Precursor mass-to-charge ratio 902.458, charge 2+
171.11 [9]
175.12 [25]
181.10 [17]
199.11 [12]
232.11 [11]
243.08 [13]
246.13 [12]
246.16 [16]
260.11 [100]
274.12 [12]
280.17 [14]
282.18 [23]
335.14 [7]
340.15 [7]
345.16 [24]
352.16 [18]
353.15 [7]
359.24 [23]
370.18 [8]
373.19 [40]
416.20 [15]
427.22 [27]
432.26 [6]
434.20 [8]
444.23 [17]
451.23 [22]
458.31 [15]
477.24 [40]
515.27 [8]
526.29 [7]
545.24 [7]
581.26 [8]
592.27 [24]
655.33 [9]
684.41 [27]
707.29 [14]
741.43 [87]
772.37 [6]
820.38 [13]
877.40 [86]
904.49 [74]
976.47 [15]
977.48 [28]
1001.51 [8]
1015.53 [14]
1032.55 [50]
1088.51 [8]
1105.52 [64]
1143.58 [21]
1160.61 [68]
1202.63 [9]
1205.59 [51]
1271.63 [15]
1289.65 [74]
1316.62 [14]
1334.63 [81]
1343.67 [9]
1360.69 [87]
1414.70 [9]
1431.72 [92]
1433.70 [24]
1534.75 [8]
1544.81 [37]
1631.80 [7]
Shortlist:
* VC(cam)IAAEQQYGPEVLAR: 0.99
Modified residues: carbamidomethylation on C2
Monoisotopic mass: 1802.8985 Da
Matched intensity: 58%
Taxon: Streptomyces rimosus
Precursor neutral mass: 1802.901 Da
Fragment assignments: 175.12 y1+ | 246.16 y2+ | 359.24 y3+ | 458.31 y4+ | 684.41 y6+ | 741.43 y7+ | 904.49 y8+ | 1032.55 y9+ | 1160.61 y10+ | 1289.65 y11+ | 1360.69 y12+ | 1431.72 y13+ | 1544.81 y14+ | 260.11 b2+ | 373.19 b3+ | 444.23 b4+ | 515.27 b5+ | 772.37 b7+ | 1015.53 y9-NH3+ | 1143.58 y10-NH3+ | 1271.63 y11-H2O+ | 1343.67 y12-NH3+ | 1414.70 y13-NH3+ | 232.11 a2+ | 246.13 internal C(cam)I-CO | 274.12 internal C(cam)I | 345.16 internal C(cam)IA | 416.20 internal C(cam)IAA

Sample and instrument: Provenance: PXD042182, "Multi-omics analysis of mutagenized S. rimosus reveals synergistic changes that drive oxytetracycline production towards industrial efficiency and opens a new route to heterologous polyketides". Organism of origin: Streptomyces rimosus subsp. rimosus. The sample: material: cells. The proteins had been digested by trypsin. The peptides were measured on Q Exactive HF. Multiply charged fragments may be listed at their singly charged m/z, since the data were charge-deconvoluted.